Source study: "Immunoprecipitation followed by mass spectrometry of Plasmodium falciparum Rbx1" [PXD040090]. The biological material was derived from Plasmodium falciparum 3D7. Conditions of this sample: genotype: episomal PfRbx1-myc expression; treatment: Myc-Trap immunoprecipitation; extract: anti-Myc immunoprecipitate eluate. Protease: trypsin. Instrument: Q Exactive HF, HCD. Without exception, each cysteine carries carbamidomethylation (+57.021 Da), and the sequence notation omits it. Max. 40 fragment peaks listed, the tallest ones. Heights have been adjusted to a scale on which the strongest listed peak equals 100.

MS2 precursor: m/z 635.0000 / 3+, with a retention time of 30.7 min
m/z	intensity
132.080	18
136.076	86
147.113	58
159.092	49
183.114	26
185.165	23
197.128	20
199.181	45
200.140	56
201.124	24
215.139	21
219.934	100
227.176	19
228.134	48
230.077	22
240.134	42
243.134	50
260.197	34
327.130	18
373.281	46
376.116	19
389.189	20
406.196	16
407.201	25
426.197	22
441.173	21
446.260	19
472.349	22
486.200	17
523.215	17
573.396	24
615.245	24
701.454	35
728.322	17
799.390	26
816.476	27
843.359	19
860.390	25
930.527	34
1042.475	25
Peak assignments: [(147.113, "y1"), (260.197, "y2"), (373.281, "y3"), (472.349, "y4"), (573.396, "y5"), (701.454, "y7"), (816.476, "y8"), (930.527, "y9"), (389.189, "b3"), (860.390, "b7"), (240.134, "b2-H2O"), (486.200, "b4-H2O"), (615.245, "b5-H2O"), (728.322, "b6-H2O"), (843.359, "b7-NH3"), (376.116, "MDE internal")]
ID: EKMDELNINDGATVLLK, 99%
Modified residues: none
Formula: C81H139N21O29S
Theoretical neutral mass: 1901.9768 Da
Intensity explained: 37%
Backbone bonds with an ion: 10 of 16
Source protein: Putative cell division cycle ATPase (PF07_0047, P46468)
Position in protein: 361-377
Taxon: Plasmodium falciparum